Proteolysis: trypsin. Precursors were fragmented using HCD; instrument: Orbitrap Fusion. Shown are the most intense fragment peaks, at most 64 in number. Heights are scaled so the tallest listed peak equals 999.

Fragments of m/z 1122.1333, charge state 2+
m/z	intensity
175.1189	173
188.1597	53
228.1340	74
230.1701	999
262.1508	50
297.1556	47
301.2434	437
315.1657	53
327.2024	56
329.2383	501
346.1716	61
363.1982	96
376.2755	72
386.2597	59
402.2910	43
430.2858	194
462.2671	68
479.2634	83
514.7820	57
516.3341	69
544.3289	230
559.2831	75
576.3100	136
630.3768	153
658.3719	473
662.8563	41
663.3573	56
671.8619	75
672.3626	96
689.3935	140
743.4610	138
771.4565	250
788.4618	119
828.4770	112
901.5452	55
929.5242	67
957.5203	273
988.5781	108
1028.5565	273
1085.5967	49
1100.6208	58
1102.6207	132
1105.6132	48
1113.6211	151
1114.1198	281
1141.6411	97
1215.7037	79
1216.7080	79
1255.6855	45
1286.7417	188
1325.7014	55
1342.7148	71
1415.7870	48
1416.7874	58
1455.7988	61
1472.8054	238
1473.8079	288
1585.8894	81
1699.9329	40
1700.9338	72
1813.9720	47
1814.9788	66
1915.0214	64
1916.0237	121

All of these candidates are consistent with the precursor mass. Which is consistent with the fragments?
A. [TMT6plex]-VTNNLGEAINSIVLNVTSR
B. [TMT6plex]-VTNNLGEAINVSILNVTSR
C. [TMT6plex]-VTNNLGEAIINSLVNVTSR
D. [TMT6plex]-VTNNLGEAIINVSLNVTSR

The peptide is [TMT6plex]-VTNNLGEAINSIVLNVTSR (A). The counts of b and y ions that match are 30 for A, 26 for B, 25 for C and 24 for D.

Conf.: 0.99
Fragment assignments: 175.1189 -> y1; 228.1340 -> internal-NL; 230.1701 -> whole tag; 262.1508 -> y2; 297.1556 -> internal-INS-H2O; 301.2434 -> a1; 315.1657 -> internal-INS; 327.2024 -> internal-VLN; 329.2383 -> b1; 346.1716 -> y3-NH3; 363.1982 -> y3; 402.2910 -> a2; 430.2858 -> b2; 462.2671 -> y4; 516.3341 -> a3; 544.3289 -> b3; 559.2831 -> y5-NH3; 576.3100 -> y5; 630.3768 -> a4; 658.3719 -> b4; 672.3626 -> y6-NH3; 689.3935 -> y6; 743.4610 -> a5; 771.4565 -> b5; 788.4618 -> y7; 828.4770 -> b6; 901.5452 -> y8; 929.5242 -> a7; 957.5203 -> b7; 988.5781 -> y9; 1028.5565 -> b8; 1085.5967 -> y10-NH3; 1102.6207 -> y10; 1113.6211 -> parent-NH3^2+; 1114.1198 -> parent-NH3^2+ M+1; 1141.6411 -> b9; 1215.7037 -> y11; 1216.7080 -> y11 M+1; 1255.6855 -> b10; 1286.7417 -> y12; 1342.7148 -> b11; 1415.7870 -> y13; 1416.7874 -> y13 M+1; 1455.7988 -> b12; 1472.8054 -> y14; 1473.8079 -> y14 M+1; 1585.8894 -> y15; 1699.9329 -> y16; 1700.9338 -> y16 M+1; 1813.9720 -> y17; 1814.9788 -> y17 M+1; 1915.0214 -> y18; 1916.0237 -> y18 M+1